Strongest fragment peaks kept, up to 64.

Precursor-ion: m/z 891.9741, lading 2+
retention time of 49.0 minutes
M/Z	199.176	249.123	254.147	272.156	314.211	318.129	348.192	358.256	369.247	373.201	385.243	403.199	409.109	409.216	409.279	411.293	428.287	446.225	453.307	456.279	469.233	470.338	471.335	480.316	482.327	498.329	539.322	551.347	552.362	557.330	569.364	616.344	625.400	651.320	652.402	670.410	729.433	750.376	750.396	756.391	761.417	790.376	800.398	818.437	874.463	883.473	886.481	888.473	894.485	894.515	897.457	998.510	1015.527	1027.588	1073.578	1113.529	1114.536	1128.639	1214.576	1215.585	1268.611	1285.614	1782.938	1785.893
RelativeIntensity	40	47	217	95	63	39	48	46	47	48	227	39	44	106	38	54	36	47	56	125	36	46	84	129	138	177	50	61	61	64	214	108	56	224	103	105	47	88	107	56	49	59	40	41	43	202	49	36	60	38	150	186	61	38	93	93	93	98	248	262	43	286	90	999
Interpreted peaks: 409.22 [y3 +YAR]; 651.32 [y5 +NQ]; 750.40 [y6 +V]; 897.46 [y7 +F]; 998.51 [y8 +T]; 1113.53 [y9 +D]; 1214.58 [y10 +T]; 1285.61 [y11 +A]; 756.39 [y13²⁺ +LL]; 272.16 [b3 +ASI]; 385.24 [b4 +L]; 498.33 [b5 +L]; 569.36 [b6 +A]; 670.41 [b7 +T]; 886.48 [b9 +DT]; 254.15 [b3-H2O]; 480.32 [b5-H2O]; 551.35 [b6-H2O]; 652.40 [b7-H2O]; 1782.94 [parent]; 249.12 [int(TF)]; 318.13 [int(TDT)]; 348.19 [int(TFV)]; 411.29 [int(ILLA)]; 1114.54 [y9 M+1]; 1215.59 [y10 M+1]
Possible identities:
1. ASILLATDTFVNQYAR [99%]
Modifications: none; Error: +1.4 ppm; Share of listed intensity explained: 51%; Bond coverage: 10 of 15; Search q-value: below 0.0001; Protein match: Acyl-acyl carrier protein synthetase (CCNA_01807, A0A0H3C7G6); Protein positions: 265-280; Organism: Caulobacter vibrioides; Observed mass: 1781.934 Da

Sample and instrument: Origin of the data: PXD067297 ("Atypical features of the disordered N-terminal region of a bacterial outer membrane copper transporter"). In terms of species, the sample is from Caulobacter vibrioides NA1000. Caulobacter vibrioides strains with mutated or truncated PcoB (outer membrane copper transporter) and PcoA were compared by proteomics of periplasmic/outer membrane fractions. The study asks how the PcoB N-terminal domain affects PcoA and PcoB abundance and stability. The sample: strain: NA1000; medium: PYE. Cleavage enzyme: trypsin. Acquisition instrument: timsTOF Pro.